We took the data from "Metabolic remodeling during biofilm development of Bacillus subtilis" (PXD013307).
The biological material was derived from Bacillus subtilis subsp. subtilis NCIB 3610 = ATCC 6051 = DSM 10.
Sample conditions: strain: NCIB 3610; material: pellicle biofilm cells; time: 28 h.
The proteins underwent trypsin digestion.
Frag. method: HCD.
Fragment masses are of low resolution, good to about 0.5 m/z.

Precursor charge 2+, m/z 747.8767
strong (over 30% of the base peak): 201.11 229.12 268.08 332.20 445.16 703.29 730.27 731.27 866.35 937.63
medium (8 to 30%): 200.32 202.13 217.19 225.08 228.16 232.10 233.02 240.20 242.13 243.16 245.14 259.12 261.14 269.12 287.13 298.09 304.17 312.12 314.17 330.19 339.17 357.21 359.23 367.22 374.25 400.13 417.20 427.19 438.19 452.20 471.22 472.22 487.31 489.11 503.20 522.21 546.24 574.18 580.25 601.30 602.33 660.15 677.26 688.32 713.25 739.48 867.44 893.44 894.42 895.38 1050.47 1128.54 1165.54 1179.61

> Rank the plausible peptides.
DLTDIAYTLQEGR 0.99

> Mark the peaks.
937.63: y8, 201.11: a2, 445.16: b4, 866.35: y7, 229.12: b2, 703.29: y6, 417.20: a4, 602.33: y5, 330.19: b3, 1050.47: y9, 232.10: y2, 427.19: b4-H2O, 312.12: b3-H2O, 867.44: y7 M+1, 489.11: y4, 1165.54: y10, 472.22: y4-NH3, 471.22: y4-H2O, 893.44: b8

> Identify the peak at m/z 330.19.
The peak at m/z 330.19 is b3: the first 3 residues (DLT), charge 1+.